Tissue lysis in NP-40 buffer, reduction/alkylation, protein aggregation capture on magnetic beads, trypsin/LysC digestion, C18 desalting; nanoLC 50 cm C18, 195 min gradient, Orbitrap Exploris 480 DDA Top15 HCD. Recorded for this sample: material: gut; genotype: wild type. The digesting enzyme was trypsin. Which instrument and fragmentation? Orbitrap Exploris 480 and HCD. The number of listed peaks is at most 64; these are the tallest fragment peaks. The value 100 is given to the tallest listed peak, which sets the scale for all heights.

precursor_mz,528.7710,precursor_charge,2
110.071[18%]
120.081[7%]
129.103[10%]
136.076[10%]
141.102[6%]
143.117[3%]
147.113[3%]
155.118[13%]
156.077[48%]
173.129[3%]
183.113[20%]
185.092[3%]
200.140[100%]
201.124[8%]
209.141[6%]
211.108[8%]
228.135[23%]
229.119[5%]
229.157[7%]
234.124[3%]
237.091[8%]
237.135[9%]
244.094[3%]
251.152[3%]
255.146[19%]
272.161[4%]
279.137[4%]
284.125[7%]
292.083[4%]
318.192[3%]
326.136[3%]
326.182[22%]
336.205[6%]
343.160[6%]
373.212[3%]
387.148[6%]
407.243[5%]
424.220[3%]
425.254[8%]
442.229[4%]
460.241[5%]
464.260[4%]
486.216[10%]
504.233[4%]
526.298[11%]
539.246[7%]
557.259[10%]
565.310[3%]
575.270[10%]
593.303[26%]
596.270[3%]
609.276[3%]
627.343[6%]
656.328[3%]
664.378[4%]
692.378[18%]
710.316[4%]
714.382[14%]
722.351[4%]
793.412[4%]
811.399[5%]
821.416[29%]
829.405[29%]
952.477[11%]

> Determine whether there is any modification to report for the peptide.
None to report.

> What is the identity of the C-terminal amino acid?
Residue: histidine (H).

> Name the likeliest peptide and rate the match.
NLDSTTVAVH (almost certain)

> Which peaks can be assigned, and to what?
110.07 (Imm-H); 156.08 (y(1)); 173.13 (int(TV-CO)); 183.11 (int(TV-H2O)); 200.14 (a(2)); 201.12 (int(TV)); 211.11 (b(2)-NH3); 228.14 (b(2)); 229.12 (int(LD)); 237.14 (y(2)-H2O); 255.15 (y(2)); 272.16 (int(TVA)); 326.14 (b(3)-NH3); 326.18 (y(3)); 343.16 (b(3)); 373.21 (int(TTVA)); 407.24 (y(4)-H2O); 425.25 (y(4)); 526.30 (y(5)); 627.34 (y(6)); 714.38 (y(7)); 811.40 (y(8)-H2O); 829.41 (y(8))